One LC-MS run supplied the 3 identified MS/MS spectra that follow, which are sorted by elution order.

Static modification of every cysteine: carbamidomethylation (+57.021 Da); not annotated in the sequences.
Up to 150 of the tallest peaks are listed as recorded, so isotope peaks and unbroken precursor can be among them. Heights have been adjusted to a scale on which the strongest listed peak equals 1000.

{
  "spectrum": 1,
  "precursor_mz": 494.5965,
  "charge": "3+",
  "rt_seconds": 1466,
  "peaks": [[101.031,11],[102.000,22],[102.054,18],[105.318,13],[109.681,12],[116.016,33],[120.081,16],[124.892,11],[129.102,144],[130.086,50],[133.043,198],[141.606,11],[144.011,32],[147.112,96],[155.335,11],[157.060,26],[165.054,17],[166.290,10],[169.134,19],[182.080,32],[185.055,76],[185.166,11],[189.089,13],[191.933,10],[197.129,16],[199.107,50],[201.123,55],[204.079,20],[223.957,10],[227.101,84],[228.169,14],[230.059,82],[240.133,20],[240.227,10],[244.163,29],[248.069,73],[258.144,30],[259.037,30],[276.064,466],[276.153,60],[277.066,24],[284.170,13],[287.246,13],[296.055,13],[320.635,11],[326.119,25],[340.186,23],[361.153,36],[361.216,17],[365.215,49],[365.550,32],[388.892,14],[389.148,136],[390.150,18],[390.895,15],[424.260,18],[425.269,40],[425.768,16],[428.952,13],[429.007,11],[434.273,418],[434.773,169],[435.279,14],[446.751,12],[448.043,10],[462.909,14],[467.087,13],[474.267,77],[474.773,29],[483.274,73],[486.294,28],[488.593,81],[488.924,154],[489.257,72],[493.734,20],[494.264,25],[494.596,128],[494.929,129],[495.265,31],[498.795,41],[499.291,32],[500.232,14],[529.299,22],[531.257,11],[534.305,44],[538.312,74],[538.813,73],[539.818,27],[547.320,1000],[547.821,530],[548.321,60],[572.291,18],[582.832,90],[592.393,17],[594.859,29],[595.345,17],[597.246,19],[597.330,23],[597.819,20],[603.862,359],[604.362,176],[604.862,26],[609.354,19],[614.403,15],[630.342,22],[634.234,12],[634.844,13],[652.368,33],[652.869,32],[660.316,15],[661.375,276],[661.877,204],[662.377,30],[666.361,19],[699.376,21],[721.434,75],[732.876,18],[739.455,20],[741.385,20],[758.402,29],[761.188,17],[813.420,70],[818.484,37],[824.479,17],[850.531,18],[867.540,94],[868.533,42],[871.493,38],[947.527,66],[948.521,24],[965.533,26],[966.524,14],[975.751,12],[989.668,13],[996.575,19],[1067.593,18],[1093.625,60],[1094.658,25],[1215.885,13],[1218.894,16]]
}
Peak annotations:
547.320  y9 2+
547.821  y9 2+ isotope
276.064  b2
434.273  y7 2+
603.862  y10 2+
661.375  y11 2+
661.877  y11 2+ isotope
133.043  a1
604.362  y10 2+ isotope
434.773  y7 2+ isotope
488.924  prec-NH3 3+
129.102  y1-H2O
389.148  b3
494.929  prec 3+ isotope
494.596  prec 3+
147.112  y1
867.540  y7
227.101  internal PE
488.593  prec-H2O 3+
721.434  internal PRKPLE
538.312  y9-H2O 2+
248.069  a2
538.813  y9-H2O 2+ isotope
489.257  prec-NH3 3+ isotope
548.321  y9 2+ 2nd isotope
1093.625  y9
276.153  y2
199.107  internal PE-CO
130.086  y1-NH3
365.215  y9 3+
498.795  y8 2+
425.269  y7-H2O 2+
361.153  a3
652.368  y11-H2O 2+
652.869  y11-H2O 2+ isotope
365.550  y9 3+ isotope
495.265  prec 3+ 2nd isotope
258.144  y2-H2O
662.377  y11 2+ 2nd isotope
594.859  y10-H2O 2+
486.294  y4
604.862  y10 2+ 2nd isotope
277.066  b2 isotope
340.186  internal LPE
741.385  prec 2+
996.575  y8
102.054  imm E
390.150  b3 isotope
595.345  y10-NH3 2+
592.393  internal PRKPL
425.768  y7-H2O 2+ isotope
Candidates:
- CDLPEPRKPLEK	99%
Modified residues: only the fixed ones
Precursor error: -2.1 ppm
Organism: Homo sapiens
Neutral mass: 1480.768 Da
Order not fixed by the main ion series: P6-K8, P9-L10
Probable co-eluting peptide: LQREATNPPVIQEEKPK [z=4] - y2 244.163, y5 630.342, b6 699.376, y6 758.402, b7 813.420

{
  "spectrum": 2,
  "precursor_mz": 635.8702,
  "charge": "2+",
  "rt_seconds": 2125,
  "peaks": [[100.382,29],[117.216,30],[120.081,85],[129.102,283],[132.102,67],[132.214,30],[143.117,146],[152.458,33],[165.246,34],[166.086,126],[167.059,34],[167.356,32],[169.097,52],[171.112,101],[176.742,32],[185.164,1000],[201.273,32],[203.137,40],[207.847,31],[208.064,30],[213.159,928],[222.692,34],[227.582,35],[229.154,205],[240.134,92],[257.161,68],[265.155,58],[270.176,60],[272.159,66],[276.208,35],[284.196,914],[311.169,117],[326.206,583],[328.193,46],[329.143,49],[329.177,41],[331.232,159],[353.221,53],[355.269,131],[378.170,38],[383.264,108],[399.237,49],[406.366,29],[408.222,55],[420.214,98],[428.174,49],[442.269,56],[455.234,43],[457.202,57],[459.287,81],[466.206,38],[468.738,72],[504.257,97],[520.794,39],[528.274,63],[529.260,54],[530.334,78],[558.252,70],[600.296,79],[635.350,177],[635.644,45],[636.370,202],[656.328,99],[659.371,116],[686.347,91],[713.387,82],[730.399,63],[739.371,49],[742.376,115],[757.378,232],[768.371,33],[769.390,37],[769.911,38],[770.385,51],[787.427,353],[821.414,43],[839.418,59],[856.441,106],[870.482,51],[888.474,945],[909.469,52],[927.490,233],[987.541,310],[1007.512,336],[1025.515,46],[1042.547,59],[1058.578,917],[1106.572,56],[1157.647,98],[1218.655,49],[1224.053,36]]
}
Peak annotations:
185.164  a2
888.474  y9
213.159  b2
1058.578  y11
284.196  b3
787.427  y8
987.541  y10
331.232  y3
143.117  internal VA-CO
355.269  a4
659.371  y6
383.264  b4
171.112  internal VA
1157.647  y12
713.387  y7-NH3
459.287  y4
257.161  internal QK
132.102  y1
272.159  internal AVT
730.399  y7
442.269  y4-NH3
329.143  internal EAQ
328.193  internal AQK
203.137  y2
Candidates:
- IVAVTGAEAQKAL	99%
Modified residues: none
Precursor error: -2.7 ppm
Organism: Homo sapiens
Neutral mass: 1269.726 Da
Order not fixed by the main ion series: E8-A9

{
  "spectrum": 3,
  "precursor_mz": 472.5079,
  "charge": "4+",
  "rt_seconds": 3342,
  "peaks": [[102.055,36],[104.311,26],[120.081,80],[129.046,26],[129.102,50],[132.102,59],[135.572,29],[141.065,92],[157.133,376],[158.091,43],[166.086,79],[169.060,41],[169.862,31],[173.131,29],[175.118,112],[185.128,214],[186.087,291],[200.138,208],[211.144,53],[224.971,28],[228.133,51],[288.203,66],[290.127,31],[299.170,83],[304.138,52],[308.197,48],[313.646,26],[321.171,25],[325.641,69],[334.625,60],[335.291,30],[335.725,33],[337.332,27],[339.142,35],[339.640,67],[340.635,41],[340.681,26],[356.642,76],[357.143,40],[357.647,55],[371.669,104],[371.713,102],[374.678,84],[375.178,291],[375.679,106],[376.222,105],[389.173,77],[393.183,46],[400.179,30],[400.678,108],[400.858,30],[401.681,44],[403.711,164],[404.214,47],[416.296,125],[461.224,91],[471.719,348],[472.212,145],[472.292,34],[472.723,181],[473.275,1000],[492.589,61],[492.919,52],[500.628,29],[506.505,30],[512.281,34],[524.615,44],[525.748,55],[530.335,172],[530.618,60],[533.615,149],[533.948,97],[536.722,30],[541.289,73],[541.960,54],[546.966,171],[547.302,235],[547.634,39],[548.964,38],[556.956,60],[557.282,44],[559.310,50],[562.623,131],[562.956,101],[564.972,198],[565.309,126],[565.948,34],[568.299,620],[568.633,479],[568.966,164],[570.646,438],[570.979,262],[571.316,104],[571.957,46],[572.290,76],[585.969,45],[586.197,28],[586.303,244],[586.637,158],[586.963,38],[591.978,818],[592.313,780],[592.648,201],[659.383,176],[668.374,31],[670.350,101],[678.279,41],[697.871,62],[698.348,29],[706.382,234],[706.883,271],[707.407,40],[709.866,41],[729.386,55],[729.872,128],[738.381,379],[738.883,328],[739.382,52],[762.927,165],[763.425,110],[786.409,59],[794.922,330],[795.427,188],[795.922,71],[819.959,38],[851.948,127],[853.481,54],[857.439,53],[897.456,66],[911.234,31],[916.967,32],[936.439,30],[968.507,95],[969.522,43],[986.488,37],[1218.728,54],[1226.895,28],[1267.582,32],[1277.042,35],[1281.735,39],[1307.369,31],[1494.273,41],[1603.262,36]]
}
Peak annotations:
591.978  y15 3+
592.313  y15 3+ isotope
568.299  y14 3+
568.633  y14 3+ isotope
738.381  y12 2+
157.133  a2
794.922  y13 2+
738.883  y12 2+ isotope
186.087  internal AN
706.883  y12-CH4SO 2+ isotope
706.382  y12-CH4SO 2+
185.128  b2
200.138  y3-NH3 2+
592.648  y15 3+ 2nd isotope
795.427  y13 2+ isotope
659.383  y5
530.335  y4
762.927  y13-CH4SO 2+
568.966  y14 3+ 2nd isotope
403.711  y6 2+
729.872  y12-NH3 2+
851.948  y14 2+
416.296  y3
175.118  y1
763.425  y13-CH4SO 2+ isotope
371.713  y6-CH4SO 2+
461.224  y7 2+
299.170  b3
795.922  y13 2+ 2nd isotope
288.203  y2
492.589  y12 3+
786.409  y13-NH3 2+
525.748  y8 2+
857.439  y7-CH4SO
739.382  y12 2+ 2nd isotope
492.919  y12 3+ isotope
228.133  internal NI
404.214  y6 2+ isotope
158.091  y1-NH3
709.866  y11 2+
986.488  y8-CH4SO
102.055  imm E
Candidates:
- IANIGRLVEDM[Oxidation]ENKIR	99%
Modified residues: oxidation on M11
Precursor error: -1.0 ppm
Organism: Homo sapiens
Neutral mass: 1886.002 Da
Order not fixed by the main ion series: R6-V8

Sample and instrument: Organism of origin: Homo sapiens. Dissociation method: HCD.